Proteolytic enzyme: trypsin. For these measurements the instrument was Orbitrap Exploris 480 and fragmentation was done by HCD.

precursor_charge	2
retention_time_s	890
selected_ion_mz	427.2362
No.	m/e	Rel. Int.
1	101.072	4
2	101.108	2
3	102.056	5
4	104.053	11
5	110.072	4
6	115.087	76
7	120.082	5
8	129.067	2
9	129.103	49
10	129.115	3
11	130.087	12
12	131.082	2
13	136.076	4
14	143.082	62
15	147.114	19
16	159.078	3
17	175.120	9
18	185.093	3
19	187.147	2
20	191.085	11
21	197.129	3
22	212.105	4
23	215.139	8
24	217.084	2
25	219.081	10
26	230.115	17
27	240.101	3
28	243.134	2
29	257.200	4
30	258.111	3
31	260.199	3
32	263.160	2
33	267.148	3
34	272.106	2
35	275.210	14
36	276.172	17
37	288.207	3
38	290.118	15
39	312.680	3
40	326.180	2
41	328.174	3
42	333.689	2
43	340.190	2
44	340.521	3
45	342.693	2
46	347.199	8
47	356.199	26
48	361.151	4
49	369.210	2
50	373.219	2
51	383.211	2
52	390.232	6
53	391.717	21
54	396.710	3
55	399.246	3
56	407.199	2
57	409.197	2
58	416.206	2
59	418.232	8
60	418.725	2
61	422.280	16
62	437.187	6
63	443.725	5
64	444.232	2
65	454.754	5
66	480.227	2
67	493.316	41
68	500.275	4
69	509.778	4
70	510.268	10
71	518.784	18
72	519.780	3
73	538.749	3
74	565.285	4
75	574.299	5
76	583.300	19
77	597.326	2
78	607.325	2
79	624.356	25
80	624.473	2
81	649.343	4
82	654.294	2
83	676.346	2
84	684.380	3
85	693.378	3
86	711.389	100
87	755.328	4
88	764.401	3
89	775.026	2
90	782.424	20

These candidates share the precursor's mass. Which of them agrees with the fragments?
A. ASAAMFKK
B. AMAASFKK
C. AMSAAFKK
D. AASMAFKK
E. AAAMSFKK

D (AASMAFKK). b and y ions matched to peaks: 9 for A, 5 for B, 8 for C, 12 for D and 8 for E.

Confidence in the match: 0.99
Identified fragments:
ion	m/z
y6	711.389
a2	115.087
b2	143.082
y1-H2O	129.103
y4	493.316
y6^2	356.199
y5	624.356
y7^2	391.717
y7	782.424
y1	147.114
b3	230.115
internal FK	276.172
y3	422.280
internal ASM	290.118
y2	275.210
y1-NH3	130.087
imm M	104.053
internal SM-CO	191.085
internal SM	219.081
p-H2O^2	418.232
internal SMAF	437.187
imm F	120.082
y2-H2O	257.200
b3-H2O	212.105
internal AS	159.078
y6-H2O	693.378
y5^2	312.680
internal AS-CO	131.082
p-NH3^2	418.725
y5-NH3	607.325
imm K	101.108
internal ASM-H2O	272.106